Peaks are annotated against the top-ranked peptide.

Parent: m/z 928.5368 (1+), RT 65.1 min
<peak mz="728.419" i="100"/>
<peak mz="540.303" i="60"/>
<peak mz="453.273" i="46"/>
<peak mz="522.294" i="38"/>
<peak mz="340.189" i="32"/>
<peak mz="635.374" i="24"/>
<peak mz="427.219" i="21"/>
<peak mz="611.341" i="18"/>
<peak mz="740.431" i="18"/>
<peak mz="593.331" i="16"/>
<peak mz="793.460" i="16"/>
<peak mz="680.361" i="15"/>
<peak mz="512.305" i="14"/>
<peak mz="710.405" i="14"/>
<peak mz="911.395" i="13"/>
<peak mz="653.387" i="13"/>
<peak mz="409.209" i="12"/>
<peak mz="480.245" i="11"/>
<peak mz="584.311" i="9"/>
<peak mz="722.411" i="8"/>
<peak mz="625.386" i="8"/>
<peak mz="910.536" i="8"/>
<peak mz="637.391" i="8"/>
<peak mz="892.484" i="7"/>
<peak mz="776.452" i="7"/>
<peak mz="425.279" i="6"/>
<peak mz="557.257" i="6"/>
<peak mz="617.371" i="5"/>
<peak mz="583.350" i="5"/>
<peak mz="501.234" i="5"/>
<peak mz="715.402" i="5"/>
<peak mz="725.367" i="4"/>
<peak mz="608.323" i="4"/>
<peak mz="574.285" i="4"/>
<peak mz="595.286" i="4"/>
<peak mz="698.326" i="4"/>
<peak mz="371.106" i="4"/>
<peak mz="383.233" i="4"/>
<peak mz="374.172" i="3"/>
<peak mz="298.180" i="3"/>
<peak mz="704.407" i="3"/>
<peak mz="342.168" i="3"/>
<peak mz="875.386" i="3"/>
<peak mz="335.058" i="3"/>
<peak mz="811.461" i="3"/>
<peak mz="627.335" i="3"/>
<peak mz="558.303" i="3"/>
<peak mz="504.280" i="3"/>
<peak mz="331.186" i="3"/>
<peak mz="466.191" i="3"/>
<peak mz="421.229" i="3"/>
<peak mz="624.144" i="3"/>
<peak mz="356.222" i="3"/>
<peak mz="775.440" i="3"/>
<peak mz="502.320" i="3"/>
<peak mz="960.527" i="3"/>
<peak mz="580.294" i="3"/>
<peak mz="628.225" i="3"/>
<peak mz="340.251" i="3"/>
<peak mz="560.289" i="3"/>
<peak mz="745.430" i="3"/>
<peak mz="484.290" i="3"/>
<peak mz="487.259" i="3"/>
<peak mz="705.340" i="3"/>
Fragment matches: {"502.320": "y5", "728.419": "y7 +PE", "298.180": "b3 +SIP", "427.219": "b4 +E", "540.303": "b5 +L", "653.387": "b6 +L", "740.431": "b7 +S", "811.461": "b8 +A", "710.405": "y7-18", "409.209": "b4-18", "522.294": "b5-18", "635.374": "b6-18", "722.411": "b7-18", "793.460": "b8-18", "512.305": "a5", "625.386": "a6", "910.536": "precursor-18", "340.189": "internal-IPE", "356.222": "internal-ELL", "453.273": "internal-IPEL", "611.341": "internal-PELLSA"}
Top candidate: SIPELLSAV
Confidence: 98%
Alternatives: none
PTMs: none
Elemental formula: C42H73N9O14
Explained intensity: 69%
Backbone bonds with an ion: 7 of 8
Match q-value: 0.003
Protein match: Ubiquitin carboxyl-terminal hydrolase 24 (USP24, Q9UPU5)
Location: 360-368
Taxon: Homo sapiens
Neutral mass: 927.530 Da
Order taken from the database: S1-I2

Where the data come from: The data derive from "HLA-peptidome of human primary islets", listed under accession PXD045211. Species: Homo sapiens. Sample details: material: pancreatic islets; clinical group: non-diabetic donor; treatment: none (untreated); extract: HLA class I-bound peptides (W6/32 immunoprecipitation). Proteolytic digestion was not part of the sample preparation. The mass spectrometer was timsTOF SCP.